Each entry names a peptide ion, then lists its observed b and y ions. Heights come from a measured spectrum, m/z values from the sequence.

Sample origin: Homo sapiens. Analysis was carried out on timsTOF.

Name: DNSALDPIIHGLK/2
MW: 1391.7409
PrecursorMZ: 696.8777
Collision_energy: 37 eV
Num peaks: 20
230.077 25 b(2)
317.109 43 b(3)
317.218 40 y(3)
388.146 19 b(4)
454.277 100 y(4)
501.230 16 b(5)
567.361 24 y(5)
616.257 23 b(6)
680.445 20 y(6)
713.310 9 b(7)
777.498 69 y(7)
826.394 12 b(8)
892.525 78 y(8)
939.478 11 b(9)
1005.609 24 y(9)
1076.537 9 b(10)
1076.646 18 y(10)
1133.559 12 b(11)
1163.678 17 y(11)
1246.643 18 b(12)

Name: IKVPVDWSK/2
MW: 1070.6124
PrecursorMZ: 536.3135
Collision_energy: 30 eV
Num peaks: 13
234.145 9 y(2)
242.186 21 b(2)
341.255 23 b(3)
420.224 17 y(3)
535.251 12 y(4)
537.376 3 b(5)
634.320 10 y(5)
652.403 3 b(6)
731.372 100 y(6)
830.441 49 y(7)
838.482 5 b(7)
925.514 2 b(8)
958.536 6 y(8)

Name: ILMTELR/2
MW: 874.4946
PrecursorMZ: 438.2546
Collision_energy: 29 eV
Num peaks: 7
288.203 43 y(2)
358.216 16 b(3)
417.246 17 y(3)
518.293 26 y(4)
588.306 16 b(5)
649.334 100 y(5)
762.418 59 y(6)

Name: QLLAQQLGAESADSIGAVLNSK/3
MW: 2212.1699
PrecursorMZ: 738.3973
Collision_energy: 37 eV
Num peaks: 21
348.188 16 y(3)
355.234 19 b(3)
426.271 12 b(4)
461.272 40 y(4)
554.330 34 b(5)
560.340 18 y(5)
631.377 9 y(6)
682.388 21 b(6)
688.399 100 y(7)
795.472 9 b(7)
801.483 16 y(8)
852.494 14 b(8)
888.515 33 y(9)
923.531 15 b(9)
986.521 6 y(20)++
1003.542 20 y(10)
1052.573 15 b(10)
1074.579 12 y(11)
1139.605 9 b(11)
1161.611 20 y(12)
1412.702 11 b(14)

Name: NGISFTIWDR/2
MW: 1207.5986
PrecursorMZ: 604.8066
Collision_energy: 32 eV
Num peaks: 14
172.072 8 b(2)
285.156 14 b(3)
290.146 7 y(2)
372.188 7 b(4)
476.225 13 y(3)
519.256 14 b(5)
589.309 12 y(4)
620.304 7 b(6)
690.357 4 y(5)
733.388 8 b(7)
837.425 19 y(6)
919.467 9 b(8)
924.457 100 y(7)
1037.542 11 y(8)

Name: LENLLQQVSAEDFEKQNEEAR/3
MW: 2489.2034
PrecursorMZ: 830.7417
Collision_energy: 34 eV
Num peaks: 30
243.134 19 b(2)
357.177 47 b(3)
375.199 38 y(3)
437.723 44 y(7)++
470.261 100 b(4)
575.778 47 y(9)++
583.345 14 b(5)
618.284 25 y(5)
633.291 35 y(10)++
711.404 28 b(6)
733.331 40 y(12)++
746.343 28 y(6)
776.847 37 y(13)++
826.382 54 y(14)++
839.462 26 b(7)
874.438 24 y(7)
890.411 59 y(15)++
938.531 33 b(8)
954.440 84 y(16)++
993.992 28 b(17)++
1003.480 13 y(8)
1010.982 56 y(17)++
1025.563 11 b(9)
1067.524 39 y(18)++
1124.546 47 y(19)++
1150.549 17 y(9)
1189.067 44 y(20)++
1265.576 17 y(10)
1552.687 15 y(13)
1651.756 17 y(14)